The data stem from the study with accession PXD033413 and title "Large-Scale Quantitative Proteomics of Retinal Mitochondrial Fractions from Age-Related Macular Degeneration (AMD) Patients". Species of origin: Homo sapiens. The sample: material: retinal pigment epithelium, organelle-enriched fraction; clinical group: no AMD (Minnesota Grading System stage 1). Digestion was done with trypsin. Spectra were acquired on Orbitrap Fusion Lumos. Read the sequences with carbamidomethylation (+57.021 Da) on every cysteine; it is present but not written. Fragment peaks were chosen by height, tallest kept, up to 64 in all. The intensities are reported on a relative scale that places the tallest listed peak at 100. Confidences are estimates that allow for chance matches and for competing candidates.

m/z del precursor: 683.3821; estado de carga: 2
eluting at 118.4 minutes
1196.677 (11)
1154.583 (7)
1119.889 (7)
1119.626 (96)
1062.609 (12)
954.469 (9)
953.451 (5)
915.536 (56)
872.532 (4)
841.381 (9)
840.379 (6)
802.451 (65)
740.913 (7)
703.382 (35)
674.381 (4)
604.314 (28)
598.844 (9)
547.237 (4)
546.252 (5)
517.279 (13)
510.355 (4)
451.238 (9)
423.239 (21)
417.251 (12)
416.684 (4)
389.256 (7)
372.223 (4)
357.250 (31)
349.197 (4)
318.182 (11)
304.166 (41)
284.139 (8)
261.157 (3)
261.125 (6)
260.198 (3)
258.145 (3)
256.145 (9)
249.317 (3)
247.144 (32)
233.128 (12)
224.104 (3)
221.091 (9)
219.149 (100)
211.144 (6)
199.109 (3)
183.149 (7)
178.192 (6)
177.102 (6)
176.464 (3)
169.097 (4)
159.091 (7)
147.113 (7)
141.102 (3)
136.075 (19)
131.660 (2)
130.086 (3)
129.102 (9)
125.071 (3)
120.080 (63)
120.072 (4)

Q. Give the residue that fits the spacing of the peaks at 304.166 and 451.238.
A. Measured gap 147.072 versus residue mass 147.068: a match to phenylalanine (F).

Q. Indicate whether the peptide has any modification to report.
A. None.

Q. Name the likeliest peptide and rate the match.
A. FVGFIVVSCPLK
P(correct): 99%

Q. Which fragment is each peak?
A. {"120.080": "imm(F)", "129.102": "y1-H2O", "130.086": "y1-NH3", "147.113": "y1", "183.149": "PL-CO internal", "211.144": "PL internal", "219.149": "a2", "247.144": "b2", "260.198": "y2", "304.166": "b3", "318.182": "GFI internal", "357.250": "y3", "417.251": "VGFI internal", "423.239": "a4", "451.238": "b4", "517.279": "y4", "604.314": "y5", "674.381": "prec-H2O²⁺", "703.382": "y6", "802.451": "y7", "915.536": "y8", "1062.609": "y9", "1119.626": "y10"}

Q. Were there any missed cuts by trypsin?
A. No missed cleavages.

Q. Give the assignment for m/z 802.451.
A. The signal at m/z 802.451 is annotated y7: the last 7 residues (VVSCPLK), charge 1+.